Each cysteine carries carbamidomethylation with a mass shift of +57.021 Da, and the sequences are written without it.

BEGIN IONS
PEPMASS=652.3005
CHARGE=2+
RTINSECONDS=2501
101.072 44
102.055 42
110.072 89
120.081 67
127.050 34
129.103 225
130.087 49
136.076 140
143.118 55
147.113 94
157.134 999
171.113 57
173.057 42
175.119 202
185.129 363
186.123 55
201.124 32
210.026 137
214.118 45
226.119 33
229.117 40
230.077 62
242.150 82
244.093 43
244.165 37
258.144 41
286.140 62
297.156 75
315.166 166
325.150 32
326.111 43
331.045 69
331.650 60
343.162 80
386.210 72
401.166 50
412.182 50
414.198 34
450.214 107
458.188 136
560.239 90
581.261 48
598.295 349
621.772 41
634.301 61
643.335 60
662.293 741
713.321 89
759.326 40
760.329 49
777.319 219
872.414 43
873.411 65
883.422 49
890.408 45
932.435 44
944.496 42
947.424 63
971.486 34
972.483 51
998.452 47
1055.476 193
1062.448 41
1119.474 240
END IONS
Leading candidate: AIGN(+0.98)GLDPDQM(+15.99)R
Conf.: 99%
Modified residues: deamidation on N4 and oxidation on M11
Molecular formula: C52H86N16O21S
Monoisotopic mass: 1302.5874 Da
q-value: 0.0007
From protein: Uncharacterized protein (Esi_0000_0006, D8LAS7)
Location: 184-195
Protein's organism: Ectocarpus siliculosus
Observed mass: 1302.586 Da
Order not shown by the fragments: A1-I2, P8-D9, Q10-M11
Fragment annotation: imm(Q) (101.072), int IG-CO (143.118), a2 (157.134), int IG (171.113), int GN(+0.98) (173.057), y1 (175.119), b2 (185.129), int LD-CO (201.124), int LD (229.117), int GN(+0.98)G (230.077), b3 (242.150), int DQ (244.093), int IGN(+0.98) (286.140), int IGN(+0.98)G (343.162), int N(+0.98)GLD (401.166), b5 (414.198), y3 (450.214), y10^2+ (560.239), y5-CH4SO (598.295), y5 (662.293), y6-CH4SO (713.321), y6 (777.319), y8-CH4SO (883.422), y7 (890.408), y8 (947.424), y9-CH4SO (998.452), y10-CH4SO (1055.476), y9 (1062.448), y10 (1119.474)

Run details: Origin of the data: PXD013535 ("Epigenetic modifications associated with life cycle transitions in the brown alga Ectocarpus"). Sample species: Ectocarpus siliculosus. Conditions of this sample: strain: Ec32; material: histones from isolated nuclei; extract: acid-extracted histones, SDS-PAGE gel band, protease digest. The digest was prepared with trypsin. The fragmentation method was HCD, and the measurements were made on Q Exactive HF-X.